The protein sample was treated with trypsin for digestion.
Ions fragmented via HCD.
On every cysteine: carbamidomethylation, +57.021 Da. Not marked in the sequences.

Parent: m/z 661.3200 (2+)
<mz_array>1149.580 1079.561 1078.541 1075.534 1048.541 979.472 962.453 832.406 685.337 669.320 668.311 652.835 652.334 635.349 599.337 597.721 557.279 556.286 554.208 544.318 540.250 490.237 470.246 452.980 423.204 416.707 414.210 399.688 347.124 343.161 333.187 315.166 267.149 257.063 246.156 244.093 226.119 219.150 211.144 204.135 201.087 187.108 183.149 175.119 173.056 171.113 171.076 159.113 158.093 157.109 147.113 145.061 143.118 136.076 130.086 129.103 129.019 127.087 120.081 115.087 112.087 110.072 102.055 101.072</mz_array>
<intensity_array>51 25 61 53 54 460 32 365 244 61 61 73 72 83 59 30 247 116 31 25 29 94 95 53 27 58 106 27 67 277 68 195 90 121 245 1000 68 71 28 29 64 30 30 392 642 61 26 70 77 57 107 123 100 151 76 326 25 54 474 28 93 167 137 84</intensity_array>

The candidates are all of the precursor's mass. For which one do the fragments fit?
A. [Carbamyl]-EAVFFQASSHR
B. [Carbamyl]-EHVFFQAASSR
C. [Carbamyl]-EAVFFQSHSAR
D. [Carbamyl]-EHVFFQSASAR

The answer is C, [Carbamyl]-EAVFFQSHSAR. Looking at matched b and y ions, we get 12 for A, 3 for B, 14 for C and 5 for D.

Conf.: 99%
Peak labels: 101.072 [immonium Q] | 102.055 [immonium E] | 110.072 [immonium H] | 112.087 [immonium R-NH3] | 120.081 [immonium F] | 143.118 [int(AV-CO)] | 145.061 [a1] | 157.109 [y1-H2O] | 158.093 [y1-NH3] | 171.113 [int(AV)] | 173.056 [b1] | 175.119 [y1] | 244.093 [b2] | 246.156 [y2] | 315.166 [a3] | 333.187 [y3] | 343.161 [b3] | 416.707 [y7++] | 423.204 [int(FFQ)] | 470.246 [y4] | 540.250 [y5-NH3] | 557.279 [y5] | 668.311 [y6-NH3] | 685.337 [y6] | 832.406 [y7] | 962.453 [y8-NH3] | 979.472 [y8] | 1078.541 [y9] | 1149.580 [y10]